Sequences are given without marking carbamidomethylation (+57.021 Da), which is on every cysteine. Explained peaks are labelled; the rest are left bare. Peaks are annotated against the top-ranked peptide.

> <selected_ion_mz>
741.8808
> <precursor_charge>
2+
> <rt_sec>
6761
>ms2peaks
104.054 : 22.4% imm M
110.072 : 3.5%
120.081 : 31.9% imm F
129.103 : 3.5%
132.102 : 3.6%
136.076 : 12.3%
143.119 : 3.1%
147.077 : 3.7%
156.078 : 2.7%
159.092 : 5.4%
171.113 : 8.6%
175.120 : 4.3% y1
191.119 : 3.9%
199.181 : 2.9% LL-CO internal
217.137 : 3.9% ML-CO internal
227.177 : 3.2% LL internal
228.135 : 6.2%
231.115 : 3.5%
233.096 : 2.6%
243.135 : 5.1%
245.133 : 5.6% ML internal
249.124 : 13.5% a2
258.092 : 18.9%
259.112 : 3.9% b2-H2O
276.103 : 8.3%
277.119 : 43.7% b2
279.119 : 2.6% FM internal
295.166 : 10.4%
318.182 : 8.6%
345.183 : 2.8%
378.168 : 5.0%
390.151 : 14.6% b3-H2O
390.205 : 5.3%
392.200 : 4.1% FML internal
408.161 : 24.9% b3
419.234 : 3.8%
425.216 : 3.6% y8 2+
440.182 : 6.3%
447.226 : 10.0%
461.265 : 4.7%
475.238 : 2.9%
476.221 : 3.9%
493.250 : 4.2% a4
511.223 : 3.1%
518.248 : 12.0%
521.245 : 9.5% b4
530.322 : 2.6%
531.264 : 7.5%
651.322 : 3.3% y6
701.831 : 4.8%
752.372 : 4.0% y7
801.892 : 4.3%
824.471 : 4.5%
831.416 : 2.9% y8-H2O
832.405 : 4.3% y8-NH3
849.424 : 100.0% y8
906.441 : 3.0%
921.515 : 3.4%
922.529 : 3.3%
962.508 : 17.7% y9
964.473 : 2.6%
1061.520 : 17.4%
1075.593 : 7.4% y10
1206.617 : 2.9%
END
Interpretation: EFMLLPTGASNFR (99%)
Modified residues: none
Elemental formula: C67H103N17O19S
Theoretical neutral mass: 1481.7337 Da
Intensity explained: 60%
Backbone bonds with an ion: 7 of 12
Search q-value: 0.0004
Protein: Enolase (NEMVEDRAFT_v1g229475, A7S5Z0)
Neutral mass: 1481.747 Da
Cleavage: one end was not made by the enzyme
Residues the ladder does not order: E1-F2, G8-F12

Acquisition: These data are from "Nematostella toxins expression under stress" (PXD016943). organism=Nematostella vectensis. Sample details: material: whole polyps (3 females pooled); strain: North Carolina population; treatment: control (20 °C, normal conditions). Peptides were generated by digestion with trypsin. Measured on Q Exactive (HCD).